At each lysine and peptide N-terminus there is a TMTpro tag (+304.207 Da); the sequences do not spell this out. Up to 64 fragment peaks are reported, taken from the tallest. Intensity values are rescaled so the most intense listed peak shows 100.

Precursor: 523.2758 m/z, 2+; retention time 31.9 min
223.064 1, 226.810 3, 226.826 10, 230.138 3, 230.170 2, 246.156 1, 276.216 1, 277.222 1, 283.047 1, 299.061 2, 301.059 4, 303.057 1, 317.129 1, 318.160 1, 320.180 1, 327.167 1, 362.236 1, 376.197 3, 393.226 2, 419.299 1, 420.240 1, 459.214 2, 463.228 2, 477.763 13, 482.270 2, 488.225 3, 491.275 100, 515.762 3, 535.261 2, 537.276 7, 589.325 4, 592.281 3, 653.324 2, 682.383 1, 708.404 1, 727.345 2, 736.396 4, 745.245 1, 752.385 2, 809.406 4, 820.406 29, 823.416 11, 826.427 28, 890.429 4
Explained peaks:
| m/z | ion |
|---|---|
| 491.275 | prec-CH4SO(2+) |
| 537.276 | y5 |
| 589.325 | b4-CH4SO |
| 736.396 | b5-CH4SO |
| 376.197 | y3-NH3 |
| 393.226 | y3 |
| 653.324 | b4 |
| 463.228 | y4-NH3 |
| 362.236 | b1 |
| 246.156 | y2 |
Proposed sequence: GM(+15.99)GSFAR
Reliability: good, 90%
Formula: C38[13C]7H73N11[15N]2O13S
Monoisotopic mass: 1044.5347 Da
Error: +2.2 ppm
Explained intensity: 46%
Cleavages seen: 4 of 6
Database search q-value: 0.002
Protein's organism: Bdellovibrio bacteriovorus
Precursor neutral mass: 1044.537 Da

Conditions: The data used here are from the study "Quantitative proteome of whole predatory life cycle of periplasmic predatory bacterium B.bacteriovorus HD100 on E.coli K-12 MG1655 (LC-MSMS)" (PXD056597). Origin (species): Bdellovibrio bacteriovorus HD100. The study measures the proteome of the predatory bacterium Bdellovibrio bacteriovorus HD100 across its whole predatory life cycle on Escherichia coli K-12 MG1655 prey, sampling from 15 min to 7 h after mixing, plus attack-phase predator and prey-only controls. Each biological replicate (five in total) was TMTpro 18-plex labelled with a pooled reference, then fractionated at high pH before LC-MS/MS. Conditions of this sample: strain: HD100 and K-12 MG1655; material: cell pellet; genotype: wild type; medium: Ca/HEPES buffer. Peptides were generated by digestion with trypsin. The spectra were recorded on Orbitrap Fusion Lumos.